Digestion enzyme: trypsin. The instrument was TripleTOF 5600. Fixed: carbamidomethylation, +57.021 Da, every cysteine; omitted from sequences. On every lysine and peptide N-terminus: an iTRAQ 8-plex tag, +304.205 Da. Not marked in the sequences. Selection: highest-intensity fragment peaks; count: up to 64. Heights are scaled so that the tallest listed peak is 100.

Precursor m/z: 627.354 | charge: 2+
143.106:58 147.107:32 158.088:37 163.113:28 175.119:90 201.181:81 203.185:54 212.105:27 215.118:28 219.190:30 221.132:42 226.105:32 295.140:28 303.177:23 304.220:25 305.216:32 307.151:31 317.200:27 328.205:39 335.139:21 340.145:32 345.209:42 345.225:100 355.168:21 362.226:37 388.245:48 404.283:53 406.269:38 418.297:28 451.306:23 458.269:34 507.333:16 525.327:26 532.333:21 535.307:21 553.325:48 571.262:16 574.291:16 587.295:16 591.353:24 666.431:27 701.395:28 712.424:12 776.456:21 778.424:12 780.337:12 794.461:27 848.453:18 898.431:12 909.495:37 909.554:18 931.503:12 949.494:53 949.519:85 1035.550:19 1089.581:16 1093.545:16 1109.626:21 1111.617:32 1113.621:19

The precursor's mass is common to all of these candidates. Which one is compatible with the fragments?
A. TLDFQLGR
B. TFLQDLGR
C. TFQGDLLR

TFLQDLGR, candidate B. How many b and y ions does each candidate match? 4 for A, 7 for B and 4 for C.

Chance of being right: 0.98
Explained peaks:
m/z 175.119: y1
m/z 345.225: y3
m/z 525.327: a2
m/z 553.325: b2
m/z 701.395: y6
m/z 776.456: b4-H2O
m/z 794.461: b4
m/z 848.453: y7
m/z 909.495: b5